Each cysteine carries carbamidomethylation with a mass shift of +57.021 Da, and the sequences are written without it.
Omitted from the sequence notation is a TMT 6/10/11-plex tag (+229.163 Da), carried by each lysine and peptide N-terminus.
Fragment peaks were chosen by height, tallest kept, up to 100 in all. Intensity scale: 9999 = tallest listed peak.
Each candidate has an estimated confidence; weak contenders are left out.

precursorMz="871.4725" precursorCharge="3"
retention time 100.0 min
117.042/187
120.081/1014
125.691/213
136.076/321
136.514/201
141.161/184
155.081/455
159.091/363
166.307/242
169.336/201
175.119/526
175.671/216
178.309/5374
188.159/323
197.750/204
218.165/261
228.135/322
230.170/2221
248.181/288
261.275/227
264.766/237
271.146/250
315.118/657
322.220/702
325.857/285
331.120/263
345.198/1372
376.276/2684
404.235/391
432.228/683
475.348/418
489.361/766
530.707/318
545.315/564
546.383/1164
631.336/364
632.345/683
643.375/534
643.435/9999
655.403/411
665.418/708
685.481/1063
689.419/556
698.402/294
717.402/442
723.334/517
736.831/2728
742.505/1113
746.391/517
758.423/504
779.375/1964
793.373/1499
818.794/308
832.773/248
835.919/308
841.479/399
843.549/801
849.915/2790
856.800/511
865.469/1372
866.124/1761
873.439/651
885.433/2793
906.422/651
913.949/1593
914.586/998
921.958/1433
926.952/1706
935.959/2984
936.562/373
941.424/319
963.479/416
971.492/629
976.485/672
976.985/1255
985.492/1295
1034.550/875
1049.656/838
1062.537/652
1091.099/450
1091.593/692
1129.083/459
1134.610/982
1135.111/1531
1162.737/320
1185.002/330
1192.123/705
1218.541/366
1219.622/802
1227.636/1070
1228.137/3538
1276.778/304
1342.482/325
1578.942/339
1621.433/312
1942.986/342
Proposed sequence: no confident match

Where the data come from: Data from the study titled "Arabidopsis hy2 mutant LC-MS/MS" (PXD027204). Biological source: Arabidopsis thaliana. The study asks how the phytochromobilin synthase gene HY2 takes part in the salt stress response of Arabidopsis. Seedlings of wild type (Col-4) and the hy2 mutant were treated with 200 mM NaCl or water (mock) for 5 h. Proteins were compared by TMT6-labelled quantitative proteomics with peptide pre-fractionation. Digested with trypsin. Mass spectrometer: Orbitrap Fusion Lumos. Fragmentation method: HCD.